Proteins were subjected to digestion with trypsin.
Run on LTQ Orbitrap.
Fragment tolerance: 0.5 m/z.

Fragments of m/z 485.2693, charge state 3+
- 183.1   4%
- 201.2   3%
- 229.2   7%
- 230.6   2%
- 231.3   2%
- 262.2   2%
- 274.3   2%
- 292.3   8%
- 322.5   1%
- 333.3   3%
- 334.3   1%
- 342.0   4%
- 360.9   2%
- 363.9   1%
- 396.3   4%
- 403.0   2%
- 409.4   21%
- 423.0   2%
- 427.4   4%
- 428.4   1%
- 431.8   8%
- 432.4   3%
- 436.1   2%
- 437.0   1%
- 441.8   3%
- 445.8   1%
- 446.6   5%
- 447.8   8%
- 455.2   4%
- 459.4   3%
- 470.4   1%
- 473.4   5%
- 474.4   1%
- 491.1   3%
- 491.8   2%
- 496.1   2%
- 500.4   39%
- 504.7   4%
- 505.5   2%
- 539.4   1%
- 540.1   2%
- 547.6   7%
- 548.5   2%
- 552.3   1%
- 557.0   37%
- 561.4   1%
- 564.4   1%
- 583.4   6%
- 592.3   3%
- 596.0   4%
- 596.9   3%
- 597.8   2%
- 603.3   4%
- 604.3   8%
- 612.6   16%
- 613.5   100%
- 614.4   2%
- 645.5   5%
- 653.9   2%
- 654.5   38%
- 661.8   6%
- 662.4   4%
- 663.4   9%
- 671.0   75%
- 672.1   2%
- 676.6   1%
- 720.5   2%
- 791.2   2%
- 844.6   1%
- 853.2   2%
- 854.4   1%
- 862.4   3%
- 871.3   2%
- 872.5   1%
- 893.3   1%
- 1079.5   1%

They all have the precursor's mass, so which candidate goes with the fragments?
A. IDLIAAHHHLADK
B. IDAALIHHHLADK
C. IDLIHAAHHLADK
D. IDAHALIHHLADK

Select C (IDLIHAAHHLADK). Ion matches (b and y): 20 for A, 16 for B, 26 for C and 18 for D.

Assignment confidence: high
Labelled peaks: 262.2 is y(2)+ | 333.3 is y(3)+ | 583.4 is y(5)+ | 292.3 is y(5)++ | 396.3 is y(7)++ | 862.4 is y(8)+ | 431.8 is y(8)++ | 500.4 is y(9)++ | 557.0 is y(10)++ | 613.5 is y(11)++ | 409.4 is y(11)+++ | 671.0 is y(12)++ | 447.8 is y(12)+++ | 229.2 is b(2)+ | 455.2 is b(4)+ | 592.3 is b(5)+ | 663.4 is b(6)+ | 504.7 is b(9)++ | 654.5 is b(12)++ | 604.3 is y(11)-H2O++ | 201.2 is a(2)+